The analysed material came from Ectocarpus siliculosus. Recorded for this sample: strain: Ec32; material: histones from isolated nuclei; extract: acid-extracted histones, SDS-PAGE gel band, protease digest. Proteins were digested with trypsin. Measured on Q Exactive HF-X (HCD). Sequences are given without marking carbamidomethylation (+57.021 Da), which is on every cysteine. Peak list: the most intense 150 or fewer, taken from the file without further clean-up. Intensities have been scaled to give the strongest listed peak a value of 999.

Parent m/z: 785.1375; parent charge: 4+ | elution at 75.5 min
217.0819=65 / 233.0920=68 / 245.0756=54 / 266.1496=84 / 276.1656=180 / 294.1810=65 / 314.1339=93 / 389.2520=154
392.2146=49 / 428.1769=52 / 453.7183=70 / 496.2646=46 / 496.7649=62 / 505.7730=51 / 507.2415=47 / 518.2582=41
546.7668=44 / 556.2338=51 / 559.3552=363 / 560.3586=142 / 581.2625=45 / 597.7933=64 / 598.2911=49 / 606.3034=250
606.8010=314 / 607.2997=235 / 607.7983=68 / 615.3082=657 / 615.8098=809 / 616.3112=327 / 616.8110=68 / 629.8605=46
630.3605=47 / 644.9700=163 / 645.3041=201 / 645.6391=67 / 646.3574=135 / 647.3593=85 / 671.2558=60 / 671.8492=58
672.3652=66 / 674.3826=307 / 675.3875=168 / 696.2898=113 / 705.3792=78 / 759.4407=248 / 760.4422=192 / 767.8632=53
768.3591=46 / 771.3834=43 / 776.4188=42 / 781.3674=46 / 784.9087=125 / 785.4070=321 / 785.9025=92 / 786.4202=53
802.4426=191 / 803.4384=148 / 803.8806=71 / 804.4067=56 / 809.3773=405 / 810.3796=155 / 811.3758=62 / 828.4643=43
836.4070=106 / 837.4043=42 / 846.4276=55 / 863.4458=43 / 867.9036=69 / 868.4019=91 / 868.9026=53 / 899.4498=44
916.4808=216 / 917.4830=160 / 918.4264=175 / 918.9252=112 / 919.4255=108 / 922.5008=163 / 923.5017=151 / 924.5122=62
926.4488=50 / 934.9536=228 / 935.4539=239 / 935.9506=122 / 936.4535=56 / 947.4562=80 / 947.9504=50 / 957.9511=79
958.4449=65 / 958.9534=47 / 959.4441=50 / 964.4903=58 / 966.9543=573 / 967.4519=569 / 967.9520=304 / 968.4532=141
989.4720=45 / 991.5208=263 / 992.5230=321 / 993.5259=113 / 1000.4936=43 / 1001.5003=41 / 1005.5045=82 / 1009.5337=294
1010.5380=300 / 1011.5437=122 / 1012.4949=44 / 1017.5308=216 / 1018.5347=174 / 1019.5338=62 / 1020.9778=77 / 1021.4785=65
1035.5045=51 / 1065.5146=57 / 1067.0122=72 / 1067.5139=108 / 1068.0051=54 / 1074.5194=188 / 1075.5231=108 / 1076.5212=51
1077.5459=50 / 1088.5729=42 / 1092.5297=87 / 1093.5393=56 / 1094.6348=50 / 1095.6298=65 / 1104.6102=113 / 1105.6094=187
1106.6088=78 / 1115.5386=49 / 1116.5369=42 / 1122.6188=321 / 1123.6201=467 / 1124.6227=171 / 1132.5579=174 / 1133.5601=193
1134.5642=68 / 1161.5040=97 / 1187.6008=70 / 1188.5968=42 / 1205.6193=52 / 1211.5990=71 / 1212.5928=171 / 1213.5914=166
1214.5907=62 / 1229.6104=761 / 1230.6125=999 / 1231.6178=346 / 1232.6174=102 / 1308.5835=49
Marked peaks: y2 (294.1810), y12^2+ (767.8632), y14^2+ (867.9036), y15^2+ (918.4264), y16^2+ (966.9543), y16^3+ (644.9700), y18^2+ (1067.0122), b6 (696.2898), b7 (809.3773), b8^2+ (453.7183), b9 (1005.5045), b10 (1092.5297), b10^2+ (546.7668), b11 (1205.6193), y16-64^2+ (934.9536), y16-18^2+ (957.9511), b10-18 (1074.5194), b11-18 (1187.6008), y16^3+ iso1 (645.3041), y16^3+ iso2 (645.6391), y12^2+ iso1 (768.3591), b7 iso1 (810.3796), b7 iso2 (811.3758), y14^2+ iso1 (868.4019), y14^2+ iso2 (868.9026), y15^2+ iso1 (918.9252), y15^2+ iso2 (919.4255), y16-64^2+ iso1 (935.4539), y16-64^2+ iso2 (935.9506), y16-64^2+ iso3 (936.4535), y16-18^2+ iso1 (958.4449), y16-18^2+ iso2 (958.9534), y16^2+ iso1 (967.4519), y16^2+ iso2 (967.9520), y16^2+ iso3 (968.4532), y18^2+ iso1 (1067.5139), b10-18 iso1 (1075.5231), b10-18 iso2 (1076.5212), b10 iso1 (1093.5393), b11-18 iso1 (1188.5968)
Candidates, best first:
* DIDTHNLPVSLPTEATTNREELM[Oxidation]SYFK (90%)
Modified residues: oxidation on M23; Calculated monoisotopic mass: 3136.5023 Da; Precursor mass error: +5.9 ppm; Share of listed intensity explained: 25%; Cleavages seen: 10 of 26; Source protein: pyruvate dehydrogenase (acetyl-transferring) (Pyruvate, D7FIP4); Location: 14-40; Species: Ectocarpus siliculosus; Neutral mass: 3136.521 Da; Stretches of unproven order: D1-N6, E14-A15, T16-Y25, F26-K27
Likely interfering peptide: KLEQFLYSLPDTNQDGLITR, 3+, precursor 784.41. Ions: y2 (276.1656), y3 (389.2520), y5 (559.3552), b5 (646.3574), y6 (674.3826), b6 (759.4407), y7 (802.4426), y8 (916.4808), b7 (922.5008), b8 (1009.5337), y9 (1017.5308), b9 (1122.6188), y10 (1132.5579), y11 (1229.6104)